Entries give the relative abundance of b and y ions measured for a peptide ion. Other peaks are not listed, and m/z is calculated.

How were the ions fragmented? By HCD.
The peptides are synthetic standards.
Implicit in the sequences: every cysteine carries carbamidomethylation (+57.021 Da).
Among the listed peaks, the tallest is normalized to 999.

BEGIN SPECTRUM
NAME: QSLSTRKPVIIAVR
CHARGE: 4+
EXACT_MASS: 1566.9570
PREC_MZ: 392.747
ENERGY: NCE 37
175.119 | 619 (y(1))
216.098 | 20 (b(2))
274.187 | 200 (y(2))
345.224 | 999 (y(3))
458.309 | 759 (y(4))
571.393 | 250 (y(5))
576.882 | 20 (y(10)(2+))
620.398 | 120 (y(11)(2+))
673.363 | 90 (b(6))
767.514 | 60 (y(7))
898.510 | 30 (b(8))
END SPECTRUM

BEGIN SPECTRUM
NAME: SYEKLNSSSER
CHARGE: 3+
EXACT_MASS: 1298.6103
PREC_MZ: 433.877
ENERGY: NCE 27
175.119 | 140 (y(1))
251.103 | 200 (b(2))
304.162 | 60 (y(2))
380.145 | 20 (b(3))
391.194 | 330 (y(3))
460.743 | 320 (y(8)(2+))
478.226 | 340 (y(4))
498.735 | 70 (b(9)(2+))
508.240 | 100 (b(4))
525.265 | 999 (y(9)(2+))
565.258 | 340 (y(5))
606.796 | 380 (y(10)(2+))
621.324 | 40 (b(5))
679.301 | 400 (y(6))
735.367 | 50 (b(6))
792.385 | 539 (y(7))
822.399 | 20 (b(7))
920.480 | 10 (y(8))
END SPECTRUM

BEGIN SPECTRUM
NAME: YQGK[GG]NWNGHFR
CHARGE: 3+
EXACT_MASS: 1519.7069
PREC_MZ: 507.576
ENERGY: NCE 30
175.119 | 150 (y(1))
230.127 | 70 (y(3)(2+))
258.638 | 70 (y(4)(2+))
292.129 | 300 (b(2))
315.659 | 40 (y(5)(2+))
322.187 | 220 (y(2))
349.151 | 40 (b(3))
408.699 | 30 (y(6)(2+))
459.246 | 120 (y(3))
465.720 | 90 (y(7)(2+))
516.268 | 519 (y(4))
586.789 | 250 (y(8)(2+))
591.289 | 30 (b(4))
615.300 | 999 (y(9)(2+))
630.311 | 440 (y(5))
679.329 | 80 (y(10)(2+))
816.390 | 230 (y(6))
891.411 | 30 (b(6))
930.433 | 330 (y(7))
END SPECTRUM

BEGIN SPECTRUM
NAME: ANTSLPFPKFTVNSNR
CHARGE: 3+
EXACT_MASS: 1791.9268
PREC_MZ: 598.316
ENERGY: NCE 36
175.119 | 60 (y(1))
186.087 | 400 (b(2))
287.135 | 100 (b(3))
289.162 | 20 (y(2))
374.167 | 10 (b(4))
376.194 | 80 (y(3))
483.262 | 180 (y(8)(2+))
490.237 | 230 (y(4))
531.788 | 999 (y(9)(2+))
589.305 | 230 (y(5))
605.322 | 210 (y(10)(2+))
653.849 | 410 (y(11)(2+))
690.353 | 430 (y(6))
710.391 | 110 (y(12)(2+))
753.907 | 80 (y(13)(2+))
804.431 | 100 (y(14)(2+))
809.915 | 10 (b(15)(2+))
837.421 | 809 (y(7))
965.516 | 200 (y(8))
1062.569 | 929 (y(9))
1209.637 | 90 (y(10))
1306.690 | 180 (y(11))
END SPECTRUM

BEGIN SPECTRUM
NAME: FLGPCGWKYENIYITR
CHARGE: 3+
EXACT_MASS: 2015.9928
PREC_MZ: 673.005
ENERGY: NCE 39
175.119 | 539 (y(1))
261.160 | 260 (b(2))
276.167 | 270 (y(2))
318.181 | 80 (b(3))
389.251 | 390 (y(3))
536.277 | 30 (y(8)(2+))
552.314 | 999 (y(4))
600.325 | 80 (y(9)(2+))
665.398 | 280 (y(5))
721.875 | 20 (y(11)(2+))
779.441 | 430 (y(6))
801.890 | 90 (y(12)(2+))
850.417 | 60 (y(13)(2+))
878.927 | 130 (y(14)(2+))
908.484 | 430 (y(7))
1071.547 | 979 (y(8))
1199.642 | 500 (y(9))
1385.721 | 90 (y(10))
1442.743 | 180 (y(11))
1602.773 | 90 (y(12))
END SPECTRUM

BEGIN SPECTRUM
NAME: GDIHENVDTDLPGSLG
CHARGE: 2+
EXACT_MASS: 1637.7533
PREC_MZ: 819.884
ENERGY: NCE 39
173.056 | 20 (b(2))
189.123 | 270 (y(2))
276.155 | 110 (y(3))
286.140 | 20 (b(3))
333.177 | 50 (y(4))
423.199 | 819 (b(4))
430.230 | 999 (y(5))
440.693 | 30 (b(8)(2+))
491.217 | 40 (b(9)(2+))
543.314 | 50 (y(6))
552.241 | 709 (b(5))
666.284 | 539 (b(6))
765.353 | 480 (b(7))
880.380 | 310 (b(8))
981.427 | 60 (b(9))
1096.454 | 769 (b(10))
1209.538 | 180 (b(11))
END SPECTRUM

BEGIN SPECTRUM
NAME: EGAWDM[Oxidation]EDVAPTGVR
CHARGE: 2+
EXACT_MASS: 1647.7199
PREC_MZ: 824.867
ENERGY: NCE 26
175.119 | 80 (y(1))
187.071 | 20 (b(2))
258.108 | 80 (b(3))
274.187 | 20 (y(2))
331.209 | 80 (y(3))
432.257 | 40 (y(4))
444.188 | 50 (b(4))
529.309 | 999 (y(5))
545.763 | 20 (y(10)(2+))
559.215 | 60 (b(5))
600.346 | 709 (y(6))
603.277 | 30 (y(11)(2+))
696.317 | 160 (y(12)(2+))
699.415 | 190 (y(7))
706.250 | 30 (b(6))
731.835 | 50 (y(13)(2+))
760.346 | 20 (y(14)(2+))
814.442 | 290 (y(8))
835.293 | 30 (b(7))
943.484 | 250 (y(9))
950.320 | 40 (b(8))
1049.388 | 60 (b(9))
1090.520 | 190 (y(10))
1120.425 | 80 (b(10))
1205.547 | 350 (y(11))
1391.626 | 40 (y(12))
END SPECTRUM

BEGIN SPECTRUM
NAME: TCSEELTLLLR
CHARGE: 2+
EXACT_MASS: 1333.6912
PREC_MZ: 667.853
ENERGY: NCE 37
175.119 | 310 (y(1))
262.086 | 330 (b(2))
288.203 | 130 (y(2))
349.118 | 50 (b(3))
401.287 | 140 (y(3))
478.160 | 20 (b(4))
514.371 | 150 (y(4))
607.203 | 10 (b(5))
615.419 | 420 (y(5))
728.503 | 420 (y(6))
857.545 | 390 (y(7))
986.588 | 290 (y(8))
1073.620 | 999 (y(9))
1233.651 | 30 (y(10))
END SPECTRUM

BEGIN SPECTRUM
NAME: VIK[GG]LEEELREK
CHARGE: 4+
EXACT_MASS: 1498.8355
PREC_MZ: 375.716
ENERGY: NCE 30
147.113 | 210 (y(1))
213.160 | 260 (b(2))
228.152 | 100 (b(3)(2+))
273.174 | 360 (y(4)(2+))
276.155 | 60 (y(2))
337.695 | 90 (y(5)(2+))
402.217 | 250 (y(6)(2+))
429.902 | 30 (y(9)(3+))
432.257 | 310 (y(3))
455.298 | 100 (b(3))
466.738 | 529 (y(7)(2+))
467.596 | 90 (y(10)(3+))
478.258 | 30 (b(7)(2+))
523.280 | 999 (y(8)(2+))
545.341 | 539 (y(4))
644.349 | 120 (y(9)(2+))
674.383 | 450 (y(5))
803.426 | 649 (y(6))
932.468 | 599 (y(7))
1045.552 | 310 (y(8))
END SPECTRUM

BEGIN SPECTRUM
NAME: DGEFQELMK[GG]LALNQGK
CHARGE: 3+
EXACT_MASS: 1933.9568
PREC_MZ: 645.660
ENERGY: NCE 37
147.113 | 110 (y(1))
173.056 | 320 (b(2))
204.134 | 190 (y(2))
302.098 | 460 (b(3))
332.193 | 200 (y(3))
446.236 | 539 (y(4))
449.167 | 70 (b(4))
493.293 | 100 (y(8)(2+))
558.813 | 110 (y(9)(2+))
559.320 | 629 (y(5))
577.225 | 60 (b(5))
630.357 | 999 (y(6))
706.268 | 90 (b(6))
743.441 | 719 (y(7))
819.352 | 100 (b(7))
950.392 | 50 (b(8))
985.579 | 190 (y(8))
1116.619 | 180 (y(9))
1229.703 | 40 (y(10))
END SPECTRUM

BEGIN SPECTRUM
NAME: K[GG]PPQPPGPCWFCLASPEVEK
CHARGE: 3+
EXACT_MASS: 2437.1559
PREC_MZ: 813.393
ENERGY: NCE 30
147.113 | 70 (y(1))
276.155 | 80 (y(2))
340.198 | 200 (b(2))
375.224 | 120 (y(3))
504.266 | 40 (y(4))
516.755 | 40 (y(9)(2+))
537.263 | 110 (b(9)(2+))
565.309 | 559 (b(4))
601.319 | 450 (y(5))
630.303 | 180 (b(10)(2+))
662.362 | 60 (b(5))
688.351 | 470 (y(6))
703.837 | 170 (b(11)(2+))
759.388 | 649 (y(7))
783.853 | 160 (b(12)(2+))
811.871 | 60 (y(13)(2+))
816.436 | 190 (b(7))
840.395 | 140 (b(13)(2+))
872.472 | 450 (y(8))
875.913 | 80 (b(14)(2+))
888.908 | 120 (y(15)(2+))
919.429 | 40 (b(15)(2+))
937.434 | 999 (y(16)(2+))
1032.503 | 629 (y(9))
1073.520 | 140 (b(9))
1098.516 | 60 (y(19)(2+))
1179.571 | 310 (y(10))
1259.599 | 90 (b(10))
1365.651 | 110 (y(11))
1406.667 | 50 (b(11))
END SPECTRUM